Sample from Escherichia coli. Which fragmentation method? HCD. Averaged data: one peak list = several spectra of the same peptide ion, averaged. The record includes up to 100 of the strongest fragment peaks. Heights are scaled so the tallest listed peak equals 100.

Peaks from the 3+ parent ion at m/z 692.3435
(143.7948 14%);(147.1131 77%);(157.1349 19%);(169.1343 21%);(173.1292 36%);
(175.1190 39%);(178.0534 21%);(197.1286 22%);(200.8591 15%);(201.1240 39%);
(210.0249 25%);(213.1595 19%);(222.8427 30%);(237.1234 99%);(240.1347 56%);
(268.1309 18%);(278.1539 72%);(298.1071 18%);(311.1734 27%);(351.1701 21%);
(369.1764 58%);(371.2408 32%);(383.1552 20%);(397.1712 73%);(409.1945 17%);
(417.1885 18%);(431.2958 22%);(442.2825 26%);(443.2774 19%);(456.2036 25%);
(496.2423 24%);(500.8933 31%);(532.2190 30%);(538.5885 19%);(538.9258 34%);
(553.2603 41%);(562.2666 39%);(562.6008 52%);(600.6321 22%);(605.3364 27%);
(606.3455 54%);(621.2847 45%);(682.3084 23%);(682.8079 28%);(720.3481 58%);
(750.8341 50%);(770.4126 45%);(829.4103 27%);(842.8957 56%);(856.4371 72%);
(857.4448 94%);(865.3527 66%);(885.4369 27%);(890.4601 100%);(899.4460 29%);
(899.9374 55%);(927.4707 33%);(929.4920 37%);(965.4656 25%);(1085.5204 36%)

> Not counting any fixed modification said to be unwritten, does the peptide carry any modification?
No modifications to list.

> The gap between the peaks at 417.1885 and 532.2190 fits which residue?
Here the gap is 115.0305, a match for aspartate (D) with its residue mass of 115.0269.

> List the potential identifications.
#1 RMEDAFDVQRDHLALMK | very high, 99%

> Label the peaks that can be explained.
y(1) (147.1131) | y(2) (278.1539) | b(7) (865.3527) | b(14)++ (842.8957) | b(15)++ 13C (899.9374) | b(12)++ (750.8341) | b(4) (532.2190) | b(15)++ (899.4460) | b(11)++ 13C (682.8079) | y(15)-H2O++ (885.4369) | b(11)++ (682.3084) | b(3) (417.1885) | internal-RDH (409.1945)

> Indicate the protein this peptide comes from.
Ribosomal RNA large subunit methyltransferase K/L (rlmL, P75864), residues 624 to 640.

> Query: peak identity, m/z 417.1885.
That peak, m/z 417.1885, is b(3): the first 3 residues (RME), charge 1+.